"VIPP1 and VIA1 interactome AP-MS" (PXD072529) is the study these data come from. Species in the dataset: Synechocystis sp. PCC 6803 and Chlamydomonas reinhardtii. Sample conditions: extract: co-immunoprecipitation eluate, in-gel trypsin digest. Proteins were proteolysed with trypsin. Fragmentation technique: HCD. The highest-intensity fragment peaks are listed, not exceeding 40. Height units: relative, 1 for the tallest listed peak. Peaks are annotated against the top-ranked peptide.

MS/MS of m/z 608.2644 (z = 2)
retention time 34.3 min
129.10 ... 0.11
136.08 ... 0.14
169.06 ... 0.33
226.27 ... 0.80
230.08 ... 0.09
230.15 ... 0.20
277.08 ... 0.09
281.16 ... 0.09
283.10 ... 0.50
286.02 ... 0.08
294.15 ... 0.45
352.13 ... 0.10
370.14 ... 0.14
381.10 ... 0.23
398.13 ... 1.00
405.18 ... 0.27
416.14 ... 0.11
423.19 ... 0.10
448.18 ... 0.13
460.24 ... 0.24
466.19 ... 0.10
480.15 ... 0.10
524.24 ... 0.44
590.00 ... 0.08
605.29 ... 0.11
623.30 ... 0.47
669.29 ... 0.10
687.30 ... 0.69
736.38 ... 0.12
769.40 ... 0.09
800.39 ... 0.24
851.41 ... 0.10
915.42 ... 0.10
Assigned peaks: 294.15 [y2], 423.19 [y3], 524.24 [y4], 687.30 [y5], 800.39 [y6], 915.42 [y7], 416.14 [b4], 129.10 [y1-H2O], 230.15 [y2-CH4SO], 405.18 [y3-H2O], 460.24 [y4-CH4SO], 623.30 [y5-CH4SO], 669.29 [y5-H2O], 736.38 [y6-CH4SO], 851.41 [y7-CH4SO], 169.06 [b2-H2O], 283.10 [b3-H2O], 398.13 [b4-H2O], 230.08 [ND internal], 277.08 [EM(ox) internal], 136.08 [immonium Y]
Putative IDs:
1. EGNDLYTEM(ox)K (99%)
Modified residues: oxidation on M9
Molecular formula: C50H78N12O21S
Precursor mass error: +1.4 ppm
Share of listed intensity explained: 74%
Backbone bonds with an ion: 6 of 9
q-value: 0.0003
Stretches of unproven order: E1-N3, M9-K10